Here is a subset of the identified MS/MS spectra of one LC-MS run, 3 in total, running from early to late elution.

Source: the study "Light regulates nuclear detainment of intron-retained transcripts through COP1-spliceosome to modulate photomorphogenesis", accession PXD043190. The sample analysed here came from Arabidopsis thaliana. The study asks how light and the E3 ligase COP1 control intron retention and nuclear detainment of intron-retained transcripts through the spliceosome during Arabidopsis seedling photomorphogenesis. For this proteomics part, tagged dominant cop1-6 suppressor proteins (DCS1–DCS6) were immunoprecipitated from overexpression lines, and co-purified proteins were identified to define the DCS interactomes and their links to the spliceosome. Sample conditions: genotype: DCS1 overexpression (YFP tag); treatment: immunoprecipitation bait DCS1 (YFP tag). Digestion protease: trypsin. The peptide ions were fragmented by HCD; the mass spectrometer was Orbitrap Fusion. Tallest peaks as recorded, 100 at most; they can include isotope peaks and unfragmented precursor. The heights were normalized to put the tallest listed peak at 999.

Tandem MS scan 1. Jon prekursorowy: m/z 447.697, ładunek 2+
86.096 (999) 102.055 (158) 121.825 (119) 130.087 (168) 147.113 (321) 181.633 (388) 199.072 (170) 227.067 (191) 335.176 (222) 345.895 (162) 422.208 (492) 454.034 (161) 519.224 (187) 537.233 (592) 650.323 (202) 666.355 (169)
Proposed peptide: EDIDSGMK (confident)
Calculated monoisotopic mass: 893.3800 Da
Intensity explained: 75%
Bond coverage: 5 of 7
Residues whose order the peaks leave open: E1-D2, G6-M7
Peak assignments: 86.10 -> imm(L/I); 102.06 -> a1; 130.09 -> y1-NH3; 147.11 -> y1; 227.07 -> b2-H2O; 335.18 -> y3; 422.21 -> y4; 519.22 -> y5-H2O; 537.23 -> y5; 650.32 -> y6

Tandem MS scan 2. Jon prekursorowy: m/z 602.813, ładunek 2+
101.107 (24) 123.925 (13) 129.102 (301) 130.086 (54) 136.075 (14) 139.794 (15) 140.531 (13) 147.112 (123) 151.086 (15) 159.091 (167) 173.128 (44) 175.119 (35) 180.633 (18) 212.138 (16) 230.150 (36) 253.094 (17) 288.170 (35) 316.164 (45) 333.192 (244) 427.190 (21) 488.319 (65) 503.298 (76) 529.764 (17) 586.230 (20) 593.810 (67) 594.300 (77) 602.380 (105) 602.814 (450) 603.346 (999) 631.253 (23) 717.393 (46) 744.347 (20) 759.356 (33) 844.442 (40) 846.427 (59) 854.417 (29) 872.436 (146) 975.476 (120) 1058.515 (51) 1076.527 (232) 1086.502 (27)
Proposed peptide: KTEEDVGIWK (confident)
Calculated monoisotopic mass: 1203.6136 Da
Intensity explained: 61%
Bond coverage: 7 of 9
Residues whose order the peaks leave open: D5-V6
Peak assignments: 101.11 -> a1; 129.10 -> y1-H2O; 130.09 -> y1-NH3; 147.11 -> y1; 159.09 -> imm(W); 212.14 -> b2-H2O; 230.15 -> b2; 316.16 -> y2-NH3; 333.19 -> y2; 503.30 -> y4; 529.76 -> b9^2+; 586.23 -> b5-NH3; 593.81 -> precursor-H2O^2+; 594.30 -> precursor-NH3^2+; 602.81 -> precursor^2+; 717.39 -> y6; 759.36 -> b7; 844.44 -> a8; 854.42 -> b8-H2O; 872.44 -> b8; 975.48 -> y8; 1058.52 -> b9; 1076.53 -> y9

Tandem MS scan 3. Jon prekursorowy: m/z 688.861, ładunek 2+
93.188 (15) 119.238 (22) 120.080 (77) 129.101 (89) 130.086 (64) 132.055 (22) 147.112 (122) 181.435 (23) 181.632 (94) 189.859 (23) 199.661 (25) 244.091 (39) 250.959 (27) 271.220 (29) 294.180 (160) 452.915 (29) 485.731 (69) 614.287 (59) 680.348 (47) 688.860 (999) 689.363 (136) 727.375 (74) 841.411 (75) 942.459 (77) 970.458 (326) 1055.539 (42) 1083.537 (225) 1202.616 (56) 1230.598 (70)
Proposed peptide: AREQELNELFK (confident)
Calculated monoisotopic mass: 1375.7096 Da
Intensity explained: 90%
Bond coverage: 6 of 10
Residues whose order the peaks leave open: A1-E5
Peak assignments: 120.08 -> imm(F); 129.10 -> y1-H2O; 130.09 -> y1-NH3; 147.11 -> y1; 244.09 -> int(NE); 294.18 -> y2; 485.73 -> b8^2+; 614.29 -> b5; 680.35 -> precursor-NH3^2+; 688.86 -> precursor^2+; 689.36 -> precursor^2+ isotope; 727.38 -> b6; 841.41 -> b7; 942.46 -> a8; 970.46 -> b8; 1055.54 -> a9; 1083.54 -> b9; 1202.62 -> a10; 1230.60 -> b10